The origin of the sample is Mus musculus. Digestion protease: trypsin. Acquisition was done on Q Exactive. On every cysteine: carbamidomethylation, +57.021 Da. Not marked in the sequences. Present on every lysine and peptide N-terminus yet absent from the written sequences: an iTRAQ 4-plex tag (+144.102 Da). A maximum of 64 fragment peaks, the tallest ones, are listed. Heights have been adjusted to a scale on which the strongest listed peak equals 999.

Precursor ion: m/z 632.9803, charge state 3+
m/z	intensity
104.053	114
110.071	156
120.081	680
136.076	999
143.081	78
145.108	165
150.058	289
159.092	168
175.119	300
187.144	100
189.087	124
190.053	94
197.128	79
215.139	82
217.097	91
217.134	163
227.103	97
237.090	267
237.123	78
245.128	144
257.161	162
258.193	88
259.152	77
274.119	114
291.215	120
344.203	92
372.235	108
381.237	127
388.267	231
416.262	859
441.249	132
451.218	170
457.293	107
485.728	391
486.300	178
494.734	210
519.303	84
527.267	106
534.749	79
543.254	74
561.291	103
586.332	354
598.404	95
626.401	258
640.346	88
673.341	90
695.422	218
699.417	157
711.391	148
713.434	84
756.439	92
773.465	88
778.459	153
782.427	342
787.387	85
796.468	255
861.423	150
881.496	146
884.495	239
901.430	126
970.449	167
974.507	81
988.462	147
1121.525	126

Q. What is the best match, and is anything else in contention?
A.
1. VHYENNSPFLTITSM (confidence 99%)

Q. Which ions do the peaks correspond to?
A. Imm-Y (136.076) | Imm-F (120.081) | b7-H2O++ (485.728) | y1+ (150.058) | y2+ (237.090) | b7++ (494.734) | y4+ (451.218) | b7-H2O+ (970.449) | tag ion (145.108) | Imm-H (110.071) | b7+ (988.462) | b2+ (381.237) | b6+ (901.430) | Imm-M (104.053) | b4+ (673.341) | b5+ (787.387) | b8-NH3++ (534.749) | b8++ (543.254)

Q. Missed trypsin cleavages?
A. The peptide contains none.